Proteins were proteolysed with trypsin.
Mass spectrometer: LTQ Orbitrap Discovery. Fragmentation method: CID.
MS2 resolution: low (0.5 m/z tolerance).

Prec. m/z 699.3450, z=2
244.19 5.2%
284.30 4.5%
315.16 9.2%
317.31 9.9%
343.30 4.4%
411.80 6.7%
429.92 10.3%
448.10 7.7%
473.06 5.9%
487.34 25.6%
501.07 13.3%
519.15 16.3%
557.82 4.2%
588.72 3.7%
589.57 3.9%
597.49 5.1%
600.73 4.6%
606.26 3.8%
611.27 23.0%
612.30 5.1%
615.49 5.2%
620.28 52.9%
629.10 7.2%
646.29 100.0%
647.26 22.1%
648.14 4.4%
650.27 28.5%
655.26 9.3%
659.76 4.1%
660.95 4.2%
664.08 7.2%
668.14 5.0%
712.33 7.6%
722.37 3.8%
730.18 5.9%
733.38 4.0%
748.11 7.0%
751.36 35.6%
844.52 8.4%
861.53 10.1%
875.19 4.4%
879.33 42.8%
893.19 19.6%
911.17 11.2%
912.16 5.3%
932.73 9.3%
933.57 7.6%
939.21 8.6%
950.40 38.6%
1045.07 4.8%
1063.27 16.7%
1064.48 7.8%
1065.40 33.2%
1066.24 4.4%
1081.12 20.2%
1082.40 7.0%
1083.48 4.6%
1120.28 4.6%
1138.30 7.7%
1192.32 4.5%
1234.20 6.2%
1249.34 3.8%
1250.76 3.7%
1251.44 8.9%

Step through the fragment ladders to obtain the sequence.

For precursor m/z 699.3450 and charge 2+: neutral mass 1396.675 Da.

Reading the y ions from the C-terminus, with water plus a proton (19.018) as the start:
y? 317.31: +298.29 = an unassigned stretch
y? 487.34: +170.03 = a gap that may be A + V, or G + L/I (this step gives no order)
y? 650.27: +162.93 = Y
y? 751.36: +101.09 = T
y? 879.33: +127.97 = K/Q
y? 950.40: +71.07 = A
y? 1065.40: +115.00 = D
The last y ion falls 332.28 short of MH+, which corresponds to an unassigned stretch

b series (read from the N-terminus; start 1.007, a proton):
b? 448.10: +447.09 = an unassigned stretch
b? 519.15: +71.05 = A
b? 748.11: +228.96 = a gap that may be D + N, or K/Q + T (this step gives no order)
b? 911.17: +163.06 = Y
b? 1081.12: +169.95 = a gap that may be A + V, or G + L/I (this step gives no order)
b? 1138.30: +57.18 = G
b? 1251.44: +113.14 = L/I
Remainder from the last b ion to MH+ minus water: 128.23 = K/Q

Partial sequence: [gap 332.28]DA(K/Q)TY[gap 169.95]GL(K/Q). L stands for leucine or isoleucine, which have the same mass.

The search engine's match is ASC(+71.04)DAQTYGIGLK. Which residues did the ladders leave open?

332.28 = ASC(+71.04) (calculated 332.115)
169.95 = GI (calculated 170.106)
Total: 1396.666 Da calculated, 1396.675 Da from the precursor.

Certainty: fairly confident
Ion assignments:
y3	317.31
y5	487.34
y6	650.27
y7	751.36
y8	879.33
y9	950.40
y10	1065.40
y11++	620.28
b4	448.10
b5	519.15
b7	748.11
b8	911.17
b10	1081.12
b11	1138.30
b12	1251.44
y7-H2O	733.38
y11-H2O++	611.27
b3-H2O	315.16
b5-H2O	501.07
b6-H2O	629.10
b7-H2O	730.18
b8-H2O	893.19
b10-H2O	1063.27
b11-H2O	1120.28
b4-H2O or y4	429.92
b8 13C	912.16
y10 13C	1066.24